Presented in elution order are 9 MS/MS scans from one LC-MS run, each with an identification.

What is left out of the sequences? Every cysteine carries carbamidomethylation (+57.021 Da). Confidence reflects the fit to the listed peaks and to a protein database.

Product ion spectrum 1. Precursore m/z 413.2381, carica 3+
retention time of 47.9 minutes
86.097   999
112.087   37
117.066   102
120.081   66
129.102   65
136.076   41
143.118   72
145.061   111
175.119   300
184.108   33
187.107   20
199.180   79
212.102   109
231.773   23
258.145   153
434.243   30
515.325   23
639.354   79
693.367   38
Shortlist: {"SGLLPNPLRDR": 0.90}
Labelled peaks: 86.097 (imm L/I); 112.087 (imm R-17); 117.066 (a2); 145.061 (b2); 175.119 (y1); 184.108 (int. PN-28); 212.102 (int. PN); 258.145 (b3); 434.243 (y7(2+)); 639.354 (y5-17); 693.367 (int. PNPLRD)

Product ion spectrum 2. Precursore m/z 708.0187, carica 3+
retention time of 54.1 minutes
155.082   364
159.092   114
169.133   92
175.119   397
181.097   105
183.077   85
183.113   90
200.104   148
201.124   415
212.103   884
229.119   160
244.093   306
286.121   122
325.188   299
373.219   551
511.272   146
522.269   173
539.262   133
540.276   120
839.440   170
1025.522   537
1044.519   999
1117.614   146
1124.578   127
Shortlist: {"VEDGAVGGQANVWSEHLPTR": 0.90}
Labelled peaks: 159.092 (imm W); 175.119 (y1); 201.124 (a2); 229.119 (b2); 244.093 (int. DGA); 373.219 (y3); 839.440 (y7); 1025.522 (y8); 1124.578 (y9)

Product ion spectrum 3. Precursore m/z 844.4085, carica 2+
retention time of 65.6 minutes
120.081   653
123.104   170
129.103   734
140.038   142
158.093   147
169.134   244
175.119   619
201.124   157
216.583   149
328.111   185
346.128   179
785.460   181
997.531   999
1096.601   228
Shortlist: {"DTEVM(+15.99)VPDEPAVTIR": 0.90}
Labelled peaks: 158.093 (y1-17); 175.119 (y1); 201.124 (int. VT); 328.111 (b3-18); 346.128 (b3); 785.460 (y7); 997.531 (y9); 1096.601 (y10)

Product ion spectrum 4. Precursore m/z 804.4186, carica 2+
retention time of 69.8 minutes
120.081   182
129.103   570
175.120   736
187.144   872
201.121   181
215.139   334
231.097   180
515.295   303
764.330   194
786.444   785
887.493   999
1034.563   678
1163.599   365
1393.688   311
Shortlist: {"TLTEEFTGTLGPSVR": 0.99}
Labelled peaks: 120.081 (imm F); 175.120 (y1); 187.144 (a2); 215.139 (b2); 231.097 (int. TE); 515.295 (y5); 786.444 (y8); 887.493 (y9); 1034.563 (y10); 1163.599 (y11); 1393.688 (y13)

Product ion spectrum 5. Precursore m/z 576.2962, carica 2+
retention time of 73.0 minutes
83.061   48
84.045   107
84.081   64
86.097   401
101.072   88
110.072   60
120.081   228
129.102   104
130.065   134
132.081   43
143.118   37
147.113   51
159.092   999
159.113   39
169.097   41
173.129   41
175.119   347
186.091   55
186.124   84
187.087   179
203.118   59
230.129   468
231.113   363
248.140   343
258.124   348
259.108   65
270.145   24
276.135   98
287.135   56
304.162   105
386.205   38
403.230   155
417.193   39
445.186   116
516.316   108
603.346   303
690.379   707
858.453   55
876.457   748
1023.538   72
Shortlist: {"QFWSSLVER": 0.99}
Labelled peaks: 84.045 (imm E-18); 86.097 (imm L/I); 101.072 (a1); 120.081 (imm F); 159.092 (imm W); 175.119 (y1); 248.140 (a2); 258.124 (b2-18); 259.108 (b2-17); 276.135 (b2); 287.135 (y2-17); 304.162 (y2); 386.205 (y3-17); 403.230 (y3); 445.186 (b3-17); 516.316 (y4); 603.346 (y5); 690.379 (y6); 858.453 (y7-18); 876.457 (y7)

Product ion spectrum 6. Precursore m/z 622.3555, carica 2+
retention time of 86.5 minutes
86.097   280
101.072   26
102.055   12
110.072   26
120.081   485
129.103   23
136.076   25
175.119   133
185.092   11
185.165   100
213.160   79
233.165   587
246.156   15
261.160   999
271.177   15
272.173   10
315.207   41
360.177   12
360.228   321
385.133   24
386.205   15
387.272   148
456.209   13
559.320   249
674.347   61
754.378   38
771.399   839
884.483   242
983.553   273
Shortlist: {"FLVLPDGDVLR": 0.99}
Labelled peaks: 86.097 (imm L/I); 120.081 (imm F); 175.119 (y1); 185.165 (int. LV-28); 213.160 (int. LV); 233.165 (a2); 261.160 (b2); 271.177 (y2-17); 360.228 (b3); 385.133 (int. PDGD); 386.205 (y7(2+)); 387.272 (y3); 559.320 (y5); 674.347 (y6); 754.378 (y7-17); 771.399 (y7); 884.483 (y8); 983.553 (y9)

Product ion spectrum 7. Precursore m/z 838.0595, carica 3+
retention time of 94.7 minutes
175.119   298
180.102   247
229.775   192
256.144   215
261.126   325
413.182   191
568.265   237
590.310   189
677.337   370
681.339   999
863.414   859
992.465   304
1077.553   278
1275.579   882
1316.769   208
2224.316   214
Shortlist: {"MLHDALPVAECPWEWSTQWR": 0.90}
Labelled peaks: 175.119 (y1); 413.182 (int. PWE); 568.265 (b5); 590.310 (y4); 677.337 (y5); 681.339 (b6); 863.414 (y6); 992.465 (y7); 1077.553 (b10); 1275.579 (y9)

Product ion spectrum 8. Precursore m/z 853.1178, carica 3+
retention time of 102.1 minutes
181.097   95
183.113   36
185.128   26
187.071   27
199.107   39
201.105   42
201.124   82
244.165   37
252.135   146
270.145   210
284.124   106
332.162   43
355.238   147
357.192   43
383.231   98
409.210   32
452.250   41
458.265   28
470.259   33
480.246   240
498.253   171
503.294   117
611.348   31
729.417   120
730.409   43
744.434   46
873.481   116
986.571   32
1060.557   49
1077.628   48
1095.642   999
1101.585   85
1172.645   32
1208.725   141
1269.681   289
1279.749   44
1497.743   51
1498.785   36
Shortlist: {"MKGWLIPAYPMPADLEQITVQR": 0.90}
Labelled peaks: 284.124 (int. PAD); 332.162 (int. PAY); 357.192 (int. GWL); 503.294 (y4); 729.417 (b6); 744.434 (y6); 873.481 (y7); 986.571 (y8); 1060.557 (b9); 1101.585 (y9); 1172.645 (y10); 1269.681 (y11)

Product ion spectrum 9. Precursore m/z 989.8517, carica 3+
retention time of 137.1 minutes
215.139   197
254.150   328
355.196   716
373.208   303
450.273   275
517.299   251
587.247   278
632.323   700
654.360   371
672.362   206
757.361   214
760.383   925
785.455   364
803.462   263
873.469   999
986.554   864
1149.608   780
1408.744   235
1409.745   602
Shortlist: {"GTITLGFLPSWTDGLSTAYLLQDQLEK": 0.90}
Labelled peaks: 215.139 (int. TI); 254.150 (b3-18); 355.196 (b4-18); 373.208 (b4); 517.299 (y4); 587.247 (int. PSWTD); 632.323 (y5); 672.362 (b7-18); 760.383 (y6); 785.455 (b8-18); 803.462 (b8); 873.469 (y7); 986.554 (y8); 1149.608 (y9); 1408.744 (y12)

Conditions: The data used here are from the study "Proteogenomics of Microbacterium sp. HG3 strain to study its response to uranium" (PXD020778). The sample was prepared from Microbacterium sp. Proteolysis: trypsin. Acquired on Q Exactive HF.